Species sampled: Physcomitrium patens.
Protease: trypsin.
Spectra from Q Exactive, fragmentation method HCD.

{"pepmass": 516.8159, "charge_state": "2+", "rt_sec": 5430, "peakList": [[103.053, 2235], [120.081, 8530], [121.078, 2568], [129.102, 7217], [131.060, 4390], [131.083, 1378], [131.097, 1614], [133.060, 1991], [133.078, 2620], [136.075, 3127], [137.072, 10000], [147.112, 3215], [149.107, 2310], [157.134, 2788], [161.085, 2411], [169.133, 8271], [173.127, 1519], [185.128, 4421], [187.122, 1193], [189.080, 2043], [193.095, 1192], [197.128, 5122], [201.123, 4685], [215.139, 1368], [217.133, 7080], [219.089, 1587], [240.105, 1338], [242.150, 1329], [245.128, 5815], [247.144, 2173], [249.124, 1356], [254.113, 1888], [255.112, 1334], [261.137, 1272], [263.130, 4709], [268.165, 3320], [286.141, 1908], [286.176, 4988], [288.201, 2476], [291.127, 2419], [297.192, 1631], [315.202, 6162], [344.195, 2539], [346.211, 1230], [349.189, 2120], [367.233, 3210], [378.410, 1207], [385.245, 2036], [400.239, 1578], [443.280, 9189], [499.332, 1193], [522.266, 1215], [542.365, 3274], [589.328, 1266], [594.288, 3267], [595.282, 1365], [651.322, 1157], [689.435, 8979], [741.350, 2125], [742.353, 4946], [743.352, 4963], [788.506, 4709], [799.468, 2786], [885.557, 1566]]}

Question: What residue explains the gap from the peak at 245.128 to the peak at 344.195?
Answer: It works out to 99.067, which fits valine (V) (residue mass 99.068).

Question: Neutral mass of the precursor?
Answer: (m/z − 1.00728) × 2 = 1031.617 Da.

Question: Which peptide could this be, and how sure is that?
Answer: FPVFVKPAK (prob. 99%)

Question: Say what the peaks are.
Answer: 120.081: imm(F); 129.102: y1-18; 147.112: y1; 201.123: y2-17; 217.133: a2; 245.128: b2; 297.192: y3-18; 315.202: y3; 344.195: b3; 346.211: internal VFV; 443.280: y8(2+); 542.365: y5; 689.435: y6; 788.506: y7; 885.557: y8

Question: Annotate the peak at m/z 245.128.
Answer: The peak at m/z 245.128 is the ion b2, which here means the first 2 residues (FP), charge 1+.

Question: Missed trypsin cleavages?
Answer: Count: 0.

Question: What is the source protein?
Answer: ATP-grasp domain-containing protein (PHYPA_028352, A0A2K1IK56), residues 124 to 132; number of other genes with the same peptide: 1.